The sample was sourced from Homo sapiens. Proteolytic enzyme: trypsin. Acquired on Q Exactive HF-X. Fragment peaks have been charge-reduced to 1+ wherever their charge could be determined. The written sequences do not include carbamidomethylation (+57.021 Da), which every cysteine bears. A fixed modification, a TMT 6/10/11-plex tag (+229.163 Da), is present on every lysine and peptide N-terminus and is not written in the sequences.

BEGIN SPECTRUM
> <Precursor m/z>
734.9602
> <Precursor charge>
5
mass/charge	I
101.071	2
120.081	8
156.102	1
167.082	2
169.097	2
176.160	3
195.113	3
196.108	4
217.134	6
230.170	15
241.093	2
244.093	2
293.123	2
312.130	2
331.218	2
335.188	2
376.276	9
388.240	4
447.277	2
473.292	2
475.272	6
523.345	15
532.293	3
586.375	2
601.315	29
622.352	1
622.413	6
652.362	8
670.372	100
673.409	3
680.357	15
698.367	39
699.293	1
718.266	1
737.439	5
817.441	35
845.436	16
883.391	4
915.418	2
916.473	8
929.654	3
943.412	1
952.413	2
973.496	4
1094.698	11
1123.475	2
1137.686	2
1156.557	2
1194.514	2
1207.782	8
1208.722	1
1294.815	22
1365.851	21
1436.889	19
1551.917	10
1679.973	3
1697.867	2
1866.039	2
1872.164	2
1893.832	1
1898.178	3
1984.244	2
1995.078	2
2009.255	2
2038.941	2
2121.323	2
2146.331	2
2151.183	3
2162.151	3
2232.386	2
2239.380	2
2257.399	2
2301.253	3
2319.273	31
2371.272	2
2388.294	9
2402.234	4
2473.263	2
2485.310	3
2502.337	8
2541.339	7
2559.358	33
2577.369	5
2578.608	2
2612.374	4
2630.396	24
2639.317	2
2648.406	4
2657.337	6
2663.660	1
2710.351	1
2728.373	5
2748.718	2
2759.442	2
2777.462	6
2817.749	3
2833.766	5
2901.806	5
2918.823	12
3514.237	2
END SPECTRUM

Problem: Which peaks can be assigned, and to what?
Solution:
- 376.28: y1
- 523.35: y2
- 622.41: y3
- 737.44: y4
- 1094.70: y5
- 1207.78: y6
- 1294.82: y7
- 1365.85: y8
- 1436.89: y9
- 1551.92: y10
- 1679.97: y11
- 1866.04: y13
- 1995.08: y14
- 2151.18: y15
- 2319.27: y17
- 2657.34: y20
- 2728.37: y21
- 331.22: b1
- 388.24: b2
- 475.27: b3
- 532.29: b4
- 699.29: b5
- 943.41: b7
- 2301.25: y17-H2O
- 2388.29: y18-H3PO4
- 2502.34: y19-H3PO4
- 2559.36: y20-H3PO4
- 2639.32: y20-H2O
- 2630.40: y21-H3PO4
- 2710.35: y21-H2O
- 2777.46: y22-H3PO4
- 601.32: b5-H3PO4
- 698.37: b6-H3PO4
- 845.44: b7-H3PO4
- 916.47: b8-H3PO4
- 973.50: b9-H3PO4
- 1893.83: b17-H3PO4
- 447.28: a3
- 915.42: a7
- 169.10: int(PA)
- 244.09: int(QD)
- 473.29: int(KD)
- 586.38: int(LKD)
- 673.41: int(SLKD)
- 101.07: imm(Q)
- 120.08: imm(F)
- 230.17: whole tag

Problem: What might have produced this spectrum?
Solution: TGSGS[Phospho]PFAGNS[Phospho]PAREGEQDAASLKDVFK
ID confidence: 0.99
Competing matches: nothing close

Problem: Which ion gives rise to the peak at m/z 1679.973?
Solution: The m/z 1679.973 peak is y11, meaning the last 11 residues (QDAASLKDVFK), charge 1+.

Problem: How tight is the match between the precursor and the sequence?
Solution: That is an error of -1.1 ppm, since the calculated m/z is 734.9610.

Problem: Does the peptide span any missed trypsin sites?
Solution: Missed after R14 and K24; count 2.

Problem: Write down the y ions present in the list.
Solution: y1, y2, y3, y4, y5, y6, y7, y8, y9, y10, y11, y13, y14, y15, y17, y20 and y21.